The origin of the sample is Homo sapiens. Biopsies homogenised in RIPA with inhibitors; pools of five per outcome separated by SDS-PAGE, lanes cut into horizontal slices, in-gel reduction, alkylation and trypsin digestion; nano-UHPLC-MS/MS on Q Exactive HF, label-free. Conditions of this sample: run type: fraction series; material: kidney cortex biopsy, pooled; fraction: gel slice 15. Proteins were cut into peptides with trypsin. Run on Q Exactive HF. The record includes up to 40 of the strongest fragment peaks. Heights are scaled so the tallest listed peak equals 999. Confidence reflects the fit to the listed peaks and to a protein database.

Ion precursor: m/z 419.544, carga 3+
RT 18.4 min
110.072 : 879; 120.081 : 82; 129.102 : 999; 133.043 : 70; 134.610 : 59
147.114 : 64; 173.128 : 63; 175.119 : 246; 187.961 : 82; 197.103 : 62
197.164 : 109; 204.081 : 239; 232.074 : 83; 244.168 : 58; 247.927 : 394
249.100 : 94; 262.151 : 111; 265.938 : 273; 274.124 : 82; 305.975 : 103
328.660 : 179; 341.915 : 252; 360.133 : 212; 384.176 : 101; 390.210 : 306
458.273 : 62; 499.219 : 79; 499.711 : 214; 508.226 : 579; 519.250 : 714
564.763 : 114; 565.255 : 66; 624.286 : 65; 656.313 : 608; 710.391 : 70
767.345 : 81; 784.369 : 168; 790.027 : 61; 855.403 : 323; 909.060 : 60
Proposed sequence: KIC[Carbamidomethyl]AQHEQSR
Certainty: 0.99
Modifications: carbamidomethylation on C3 | Formula: C50H85N19O17S | Matched intensity: 64% | Backbone bonds with an ion: 9 of 9 | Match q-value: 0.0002 | From protein: Platelet-activating factor acetylhydrolase 2, cytoplasmic (PAFAH2, Q99487) | Protein positions: 296-305 | Protein's organism: Homo sapiens | Observed mass: 1255.610 Da
Peak labels:
| m/z | ion |
|---|---|
| 110.072 | H immonium |
| 133.043 | C(cam) immonium |
| 175.119 | y1 |
| 204.081 | internal C[Carbamidomethyl]A-28 |
| 232.074 | internal C[Carbamidomethyl]A |
| 262.151 | y2 |
| 274.124 | internal IC[Carbamidomethyl] |
| 328.660 | y5^2 |
| 360.133 | internal C[Carbamidomethyl]AQ |
| 384.176 | y6-17^2 |
| 390.210 | y3 |
| 499.219 | y8-18^2 |
| 499.711 | y8-17^2 |
| 508.226 | y8^2 |
| 519.250 | y4 |
| 564.763 | y9^2 |
| 656.313 | y5 |
| 767.345 | y6-17 |
| 784.369 | y6 |
| 855.403 | y7 |